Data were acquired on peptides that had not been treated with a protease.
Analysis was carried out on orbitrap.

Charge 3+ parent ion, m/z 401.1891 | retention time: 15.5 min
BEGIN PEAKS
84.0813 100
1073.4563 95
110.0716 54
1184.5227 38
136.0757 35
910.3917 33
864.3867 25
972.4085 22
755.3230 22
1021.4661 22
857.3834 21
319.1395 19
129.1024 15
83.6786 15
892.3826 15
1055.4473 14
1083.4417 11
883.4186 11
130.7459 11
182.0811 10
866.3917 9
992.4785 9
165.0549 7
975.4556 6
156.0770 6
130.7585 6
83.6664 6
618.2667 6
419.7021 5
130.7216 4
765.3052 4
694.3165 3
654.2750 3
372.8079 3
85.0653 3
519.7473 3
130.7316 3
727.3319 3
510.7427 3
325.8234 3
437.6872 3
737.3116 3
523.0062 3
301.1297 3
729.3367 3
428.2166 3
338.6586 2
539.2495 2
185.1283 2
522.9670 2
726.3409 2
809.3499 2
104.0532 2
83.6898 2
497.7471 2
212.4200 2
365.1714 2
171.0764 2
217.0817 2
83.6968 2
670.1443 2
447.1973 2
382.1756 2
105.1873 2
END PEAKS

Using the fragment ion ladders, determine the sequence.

With a charge of 3+, the precursor at m/z 401.1891 amounts to 1200.545 Da as a neutral molecule.

y series, read from the C-terminus, starting from water plus a proton (19.018):
y1 182.0811: +163.0633 = Y
y2 319.1395: +137.0584 = H
y ion 726.3409: +407.2014 = a gap, left open
y ion 857.3834: +131.0425 = M
y ion 972.4085: +115.0251 = D
y ion 1073.4563: +101.0478 = T
From the final y ion to the whole peptide (MH+): 128.10 = K

These steps get as far as KTDM<407.2014>HY, leaving the gaps open.

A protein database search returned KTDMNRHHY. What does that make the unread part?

Gap 407.2014 -> NRH (407.203)
Total: 1200.546 Da calculated, 1200.545 Da from the precursor.

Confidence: near certain, 99%
Matched peaks:
ion	m/z
y1	182.0811
y2	319.1395
y5	726.3409
y6	857.3834
y7	972.4085
y8	1073.4563
b7	883.4186
b8(2+)	510.7427
y2-H2O	301.1297
y8-H2O	1055.4473
b6-NH3	729.3367
b6-NH3(2+)	365.1714
b7-NH3	866.3917
internal TD	217.0817
internal MNRH	539.2495
imm. K-NH3	84.0813
imm. M	104.0532
imm. H	110.0716
imm. Y	136.0757